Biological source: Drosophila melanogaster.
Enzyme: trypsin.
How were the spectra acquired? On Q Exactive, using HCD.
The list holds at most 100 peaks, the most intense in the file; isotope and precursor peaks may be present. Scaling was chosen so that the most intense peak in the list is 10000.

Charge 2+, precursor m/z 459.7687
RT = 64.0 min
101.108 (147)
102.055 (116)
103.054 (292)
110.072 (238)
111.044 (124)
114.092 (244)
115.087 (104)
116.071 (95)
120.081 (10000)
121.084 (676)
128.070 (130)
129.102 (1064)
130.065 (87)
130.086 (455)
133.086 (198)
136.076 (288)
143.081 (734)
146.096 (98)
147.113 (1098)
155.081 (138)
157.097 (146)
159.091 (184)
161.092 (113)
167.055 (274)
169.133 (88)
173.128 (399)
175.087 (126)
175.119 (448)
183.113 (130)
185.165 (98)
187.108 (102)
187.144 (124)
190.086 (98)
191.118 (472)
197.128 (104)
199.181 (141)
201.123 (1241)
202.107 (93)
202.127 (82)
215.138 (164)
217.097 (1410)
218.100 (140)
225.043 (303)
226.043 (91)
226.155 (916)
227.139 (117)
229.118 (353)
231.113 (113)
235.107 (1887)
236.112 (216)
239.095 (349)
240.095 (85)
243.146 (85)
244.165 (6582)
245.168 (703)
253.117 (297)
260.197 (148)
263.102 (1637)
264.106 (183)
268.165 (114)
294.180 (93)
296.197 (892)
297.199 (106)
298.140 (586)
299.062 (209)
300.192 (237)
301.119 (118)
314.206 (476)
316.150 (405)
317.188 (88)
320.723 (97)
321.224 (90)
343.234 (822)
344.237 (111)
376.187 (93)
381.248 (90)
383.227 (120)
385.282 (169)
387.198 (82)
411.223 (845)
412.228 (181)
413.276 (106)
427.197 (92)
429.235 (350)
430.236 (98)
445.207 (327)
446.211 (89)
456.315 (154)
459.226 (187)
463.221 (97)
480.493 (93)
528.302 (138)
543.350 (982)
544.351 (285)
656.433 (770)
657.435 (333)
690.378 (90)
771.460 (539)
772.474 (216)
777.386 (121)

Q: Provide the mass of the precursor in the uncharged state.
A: 917.523 Da, from (m/z − 1.00728) × 2.

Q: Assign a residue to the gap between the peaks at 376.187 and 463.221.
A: Delta = 87.034; match: serine (S) (residue mass 87.032).

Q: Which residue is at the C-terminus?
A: Lysine (K).

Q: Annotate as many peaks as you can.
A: 147.113 (y1 +K) | 244.165 (y2 +P) | 343.234 (y3 +V) | 456.315 (y4 +I) | 543.350 (y5 +S) | 656.433 (y6 +I) | 771.460 (y7 +D) | 263.102 (b2 +FD) | 376.187 (b3 +I) | 463.221 (b4 +S) | 129.102 (y1-H2O) | 130.086 (y1-NH3) | 226.155 (y2-H2O) | 227.139 (y2-NH3) | 445.207 (b4-H2O) | 235.107 (a2) | 169.133 (int VP-CO) | 173.128 (int IS-CO) | 183.113 (int IS-H2O) | 197.128 (int VP) | 201.123 (int IS) | 229.118 (int DI) | 296.197 (int ISI-H2O) | 298.140 (int DIS-H2O) | 300.192 (int SIV) | 314.206 (int ISI) | 316.150 (int DIS) | 413.276 (int ISIV) | 429.235 (int DISI) | 101.108 (imm(K)) | 120.081 (imm(F)) | 121.084 (imm(F) isotope) | 202.127 (int IS isotope) | 236.112 (a2 isotope) | 245.168 (y2 isotope) | 264.106 (b2 isotope) | 297.199 (int ISI-H2O isotope) | 344.237 (y3 isotope) | 430.236 (int DISI isotope) | 446.211 (b4-H2O isotope) | 544.351 (y5 isotope) | 657.435 (y6 isotope)

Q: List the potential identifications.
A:
  FDISIVPK (very strong, 99%)

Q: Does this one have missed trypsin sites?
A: Zero missed sites.

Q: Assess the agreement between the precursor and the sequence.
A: The calculated m/z comes out at 459.7684, for an error of +0.7 ppm.

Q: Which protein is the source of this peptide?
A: Coatomer subunit gamma (gammaCOP, Q8I0G5), residues 583 to 590; it is shared, with other genes numbering 1.

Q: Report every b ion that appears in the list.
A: b2, b3 and b4.